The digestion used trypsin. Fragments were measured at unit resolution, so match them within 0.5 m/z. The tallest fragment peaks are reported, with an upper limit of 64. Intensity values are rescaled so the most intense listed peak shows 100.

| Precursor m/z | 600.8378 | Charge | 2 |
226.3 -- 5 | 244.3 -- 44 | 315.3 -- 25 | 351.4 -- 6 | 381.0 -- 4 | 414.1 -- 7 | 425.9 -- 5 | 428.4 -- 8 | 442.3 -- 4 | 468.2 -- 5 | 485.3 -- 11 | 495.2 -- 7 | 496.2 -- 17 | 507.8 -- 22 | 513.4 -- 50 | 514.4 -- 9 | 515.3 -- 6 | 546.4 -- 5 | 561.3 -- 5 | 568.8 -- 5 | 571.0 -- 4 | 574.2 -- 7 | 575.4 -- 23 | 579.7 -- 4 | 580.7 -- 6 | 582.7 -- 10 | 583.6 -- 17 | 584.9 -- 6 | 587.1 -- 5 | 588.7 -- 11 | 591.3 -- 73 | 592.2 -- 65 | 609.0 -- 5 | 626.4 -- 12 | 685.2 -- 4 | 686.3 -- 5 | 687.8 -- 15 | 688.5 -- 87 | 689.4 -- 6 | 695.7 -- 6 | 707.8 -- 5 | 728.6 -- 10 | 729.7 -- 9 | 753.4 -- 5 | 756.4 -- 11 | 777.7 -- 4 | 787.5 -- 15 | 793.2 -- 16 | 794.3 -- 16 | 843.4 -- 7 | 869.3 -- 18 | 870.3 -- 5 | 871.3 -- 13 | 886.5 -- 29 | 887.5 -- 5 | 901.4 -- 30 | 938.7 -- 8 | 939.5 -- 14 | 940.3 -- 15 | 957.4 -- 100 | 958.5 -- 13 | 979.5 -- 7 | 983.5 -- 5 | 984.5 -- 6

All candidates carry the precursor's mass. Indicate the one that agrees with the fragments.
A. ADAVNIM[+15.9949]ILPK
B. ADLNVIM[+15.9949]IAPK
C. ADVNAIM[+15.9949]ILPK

Option: B; peptide: ADLNVIM[+15.9949]IAPK. Compare the matched b and y ions: 3 for A, 13 for B and 3 for C.

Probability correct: 99%
Peak labels:
  244.3 y2
  315.3 y3
  428.4 y4
  485.3 a5
  495.2 b5-H2O
  496.2 b5-NH3
  507.8 y9(2+)
  513.4 b5
  514.4 b5 iso1
  575.4 y5
  591.3 precursor-H2O(2+)
  626.4 b6
  688.5 y6
  689.4 y6 iso1
  756.4 b7-NH3
  787.5 y7
  886.5 b8
  887.5 b8 iso1
  939.5 b9-H2O
  957.4 b9
  958.5 b9 iso1